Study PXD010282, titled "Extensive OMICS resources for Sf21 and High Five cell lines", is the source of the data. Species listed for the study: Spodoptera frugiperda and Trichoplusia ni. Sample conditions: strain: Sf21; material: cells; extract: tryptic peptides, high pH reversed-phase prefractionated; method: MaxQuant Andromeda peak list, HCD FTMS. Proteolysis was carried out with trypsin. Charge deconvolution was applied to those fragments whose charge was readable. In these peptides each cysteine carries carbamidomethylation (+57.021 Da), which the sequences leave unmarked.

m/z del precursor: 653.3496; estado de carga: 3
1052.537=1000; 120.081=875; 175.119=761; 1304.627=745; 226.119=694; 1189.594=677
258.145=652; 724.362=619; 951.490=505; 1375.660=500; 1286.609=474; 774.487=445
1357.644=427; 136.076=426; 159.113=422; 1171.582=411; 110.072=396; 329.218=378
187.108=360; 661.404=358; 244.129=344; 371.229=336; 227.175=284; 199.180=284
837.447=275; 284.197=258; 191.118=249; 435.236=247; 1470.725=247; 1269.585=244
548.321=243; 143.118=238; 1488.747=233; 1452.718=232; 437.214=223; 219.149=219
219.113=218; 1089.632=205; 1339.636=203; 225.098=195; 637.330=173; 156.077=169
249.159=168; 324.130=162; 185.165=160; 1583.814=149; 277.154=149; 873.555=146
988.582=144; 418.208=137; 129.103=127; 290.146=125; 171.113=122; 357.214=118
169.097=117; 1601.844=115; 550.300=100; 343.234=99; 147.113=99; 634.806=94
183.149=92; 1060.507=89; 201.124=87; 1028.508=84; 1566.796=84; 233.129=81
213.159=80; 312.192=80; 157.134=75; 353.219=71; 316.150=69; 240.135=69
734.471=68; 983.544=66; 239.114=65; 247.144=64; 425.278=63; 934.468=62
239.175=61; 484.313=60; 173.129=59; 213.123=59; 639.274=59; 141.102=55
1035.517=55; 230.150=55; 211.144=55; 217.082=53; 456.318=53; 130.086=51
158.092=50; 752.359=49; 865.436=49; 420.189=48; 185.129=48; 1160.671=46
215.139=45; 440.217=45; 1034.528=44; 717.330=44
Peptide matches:
1. VSGLLLAN(deam)HTNISSLFDR, very strong
PTMs: deamidation on N8
Chemical formula: C86H140N24O28
Calculated monoisotopic mass: 1957.0269 Da
Precursor mass error: +0.0 ppm
Matched intensity: 68%
Bonds covered: 16 of 17
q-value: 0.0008
Order not shown by the fragments: V1-S2
Peak assignments: 175.119 (y_1); 290.146 (y_2); 437.214 (y_3); 219.113 (y_3 2+); 550.300 (y_4); 637.330 (y_5); 724.362 (y_6); 837.447 (y_7); 951.490 (y_8); 1052.537 (y_9); 1189.594 (y_10); 1304.627 (y_11); 1375.660 (y_12); 1488.747 (y_13); 187.108 (b_2); 244.129 (b_3); 357.214 (b_4); 158.092 (y_1-NH3); 420.189 (y_3-NH3); 934.468 (y_8-NH3); 1034.528 (y_9-H2O); 1035.517 (y_9-NH3); 1171.582 (y_10-H2O); 1286.609 (y_11-H2O); 1357.644 (y_12-H2O); 1470.725 (y_13-H2O); 1583.814 (y_14-H2O); 169.097 (b_2-H2O); 226.119 (b_3-H2O); 159.113 (a_2); 329.218 (a_4); 143.118 (internal GL-CO); 157.134 (internal LA-CO); 171.113 (internal GL); 173.129 (internal IS-CO); 185.129 (internal LA); 199.180 (internal LL-CO); 201.124 (internal IS); 227.175 (internal LL); 239.114 (internal HT); 240.135 (internal SGL-H2O); 258.145 (internal SGL); 284.197 (internal GLL); 324.130 (internal AN(deam)H); 371.229 (internal SGLL); 110.072 (imm(H)); 120.081 (imm(F))